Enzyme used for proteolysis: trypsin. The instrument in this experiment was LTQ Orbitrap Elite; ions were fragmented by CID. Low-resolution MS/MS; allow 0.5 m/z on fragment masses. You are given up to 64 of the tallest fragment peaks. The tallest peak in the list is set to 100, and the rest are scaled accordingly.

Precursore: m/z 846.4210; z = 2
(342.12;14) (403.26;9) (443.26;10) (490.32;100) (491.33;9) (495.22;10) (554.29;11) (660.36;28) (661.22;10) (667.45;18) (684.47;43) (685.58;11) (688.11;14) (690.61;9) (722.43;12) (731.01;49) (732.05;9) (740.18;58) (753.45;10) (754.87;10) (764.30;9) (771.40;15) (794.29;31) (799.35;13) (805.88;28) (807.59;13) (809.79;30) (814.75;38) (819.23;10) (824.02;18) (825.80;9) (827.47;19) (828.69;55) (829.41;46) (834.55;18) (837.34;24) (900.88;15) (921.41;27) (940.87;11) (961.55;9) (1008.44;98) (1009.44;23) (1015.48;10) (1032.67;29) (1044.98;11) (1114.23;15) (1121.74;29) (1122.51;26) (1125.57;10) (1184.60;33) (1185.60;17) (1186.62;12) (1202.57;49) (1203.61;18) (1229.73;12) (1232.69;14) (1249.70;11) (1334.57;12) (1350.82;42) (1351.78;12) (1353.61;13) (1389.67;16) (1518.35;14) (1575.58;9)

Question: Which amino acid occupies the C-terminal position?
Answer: Arginine, i.e. R.

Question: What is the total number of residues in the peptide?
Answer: 15 amino acid residues.

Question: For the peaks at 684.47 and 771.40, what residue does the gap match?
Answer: The difference is 86.93, which corresponds to serine (S), residue mass 87.03.

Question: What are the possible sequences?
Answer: NVQTQLSNM(+15.99)GISVER
Confidence in the match: confident, 99%
Other contenders: -

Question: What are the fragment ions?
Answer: y3 = 403.26; y4 = 490.32; y6 = 660.36; y7 = 807.59; y8 = 921.41; y9 = 1008.44; y10 = 1121.74; y11 = 1249.70; y12 = 1350.82; y13^2+ = 740.18; b3 = 342.12; b4 = 443.26; b6 = 684.47; b7 = 771.40; b9 = 1032.67; b11 = 1202.57; y11-NH3 = 1232.69; b5-NH3 = 554.29; b6-NH3 = 667.45; b7-H2O = 753.45; b9-NH3 = 1015.48; b11-H2O = 1184.60; precursor-H2O^2+ = 837.34; y4 isotope = 491.33; y6 isotope = 661.22; b6 isotope = 685.58; y9 isotope = 1009.44; b11 isotope = 1203.61; y12 isotope = 1351.78